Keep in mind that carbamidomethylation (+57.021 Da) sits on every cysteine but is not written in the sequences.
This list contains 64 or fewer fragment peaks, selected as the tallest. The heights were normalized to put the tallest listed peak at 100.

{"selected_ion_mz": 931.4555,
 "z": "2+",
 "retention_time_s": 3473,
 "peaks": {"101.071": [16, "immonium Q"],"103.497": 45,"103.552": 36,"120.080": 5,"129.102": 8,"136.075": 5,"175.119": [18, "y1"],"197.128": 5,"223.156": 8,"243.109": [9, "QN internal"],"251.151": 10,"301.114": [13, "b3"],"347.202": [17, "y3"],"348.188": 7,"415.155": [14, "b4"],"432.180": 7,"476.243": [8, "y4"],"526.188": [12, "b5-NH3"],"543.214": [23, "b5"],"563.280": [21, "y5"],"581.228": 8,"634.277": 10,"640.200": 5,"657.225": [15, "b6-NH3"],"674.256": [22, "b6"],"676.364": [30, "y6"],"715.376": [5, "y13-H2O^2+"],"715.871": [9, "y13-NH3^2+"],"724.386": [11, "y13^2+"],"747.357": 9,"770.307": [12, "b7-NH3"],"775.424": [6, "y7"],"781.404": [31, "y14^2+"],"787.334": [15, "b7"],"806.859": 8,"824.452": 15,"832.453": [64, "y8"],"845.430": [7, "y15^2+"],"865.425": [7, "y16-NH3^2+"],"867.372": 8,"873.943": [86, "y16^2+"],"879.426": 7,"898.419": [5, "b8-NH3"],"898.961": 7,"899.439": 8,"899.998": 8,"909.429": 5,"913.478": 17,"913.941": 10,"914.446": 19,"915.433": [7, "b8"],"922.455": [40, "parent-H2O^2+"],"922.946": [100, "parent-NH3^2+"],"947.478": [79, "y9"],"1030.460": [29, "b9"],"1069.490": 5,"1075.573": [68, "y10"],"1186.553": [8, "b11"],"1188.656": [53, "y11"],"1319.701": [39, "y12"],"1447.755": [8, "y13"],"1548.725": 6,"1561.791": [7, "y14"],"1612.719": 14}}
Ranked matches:
#1 DGQNQMLKDGVLSETAR, probability 99%
Theoretical neutral mass: 1860.9000 Da | Residues whose order the peaks leave open: T15-A16

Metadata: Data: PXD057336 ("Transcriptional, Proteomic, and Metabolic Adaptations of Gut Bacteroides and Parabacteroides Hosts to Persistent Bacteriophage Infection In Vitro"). For digestion, trypsin was used. For these measurements the instrument was Orbitrap Exploris 480 and fragmentation was done by HCD.